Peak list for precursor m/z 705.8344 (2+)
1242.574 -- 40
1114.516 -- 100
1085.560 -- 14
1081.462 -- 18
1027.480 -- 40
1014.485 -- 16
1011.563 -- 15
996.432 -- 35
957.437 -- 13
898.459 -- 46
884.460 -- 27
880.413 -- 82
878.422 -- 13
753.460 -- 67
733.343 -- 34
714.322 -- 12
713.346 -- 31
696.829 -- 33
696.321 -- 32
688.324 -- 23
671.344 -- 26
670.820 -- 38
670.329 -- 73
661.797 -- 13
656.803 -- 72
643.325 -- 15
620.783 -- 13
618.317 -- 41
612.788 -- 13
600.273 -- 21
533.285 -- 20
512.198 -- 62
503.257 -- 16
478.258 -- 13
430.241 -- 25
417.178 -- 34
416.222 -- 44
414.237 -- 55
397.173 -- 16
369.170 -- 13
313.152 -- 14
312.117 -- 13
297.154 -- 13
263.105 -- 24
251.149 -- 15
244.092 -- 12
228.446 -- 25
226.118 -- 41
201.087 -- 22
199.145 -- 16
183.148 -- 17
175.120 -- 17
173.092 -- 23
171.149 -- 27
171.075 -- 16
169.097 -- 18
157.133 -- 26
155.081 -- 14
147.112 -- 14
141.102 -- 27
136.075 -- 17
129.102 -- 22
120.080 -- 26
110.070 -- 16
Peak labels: 1114.516: y10, 880.413: y8, 416.222: y4, 618.317: y6, 1027.480: y9, 1242.574: y11, 733.343: y7, 696.829: prec-H2O^2, 141.102: a2, 120.080: Imm-F, 169.097: b2, 175.120: y1, 313.152: PQS internal, 297.154: b3, 612.788: y11-H2O^2, 661.797: y12-NH3^2
Possible sequences:
1. APQSFFDTTPSGR (secure)
Modifications: none | Molecular formula: C62H91N17O21 | Mass error: -2.3 ppm | Bond coverage: 8 of 12 | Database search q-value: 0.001 | Neutral mass: 1409.654 Da | Stretches of unproven order: A1-P2, P10-G12

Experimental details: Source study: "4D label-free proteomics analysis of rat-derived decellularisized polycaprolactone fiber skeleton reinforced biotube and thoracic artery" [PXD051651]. Species sampled: Rattus norvegicus. The sample: material: decellularized polycaprolactone fiber reinforced biotube. The proteins were cleaved with trypsin. Fragmentation by HCD; spectra measured on Orbitrap Fusion.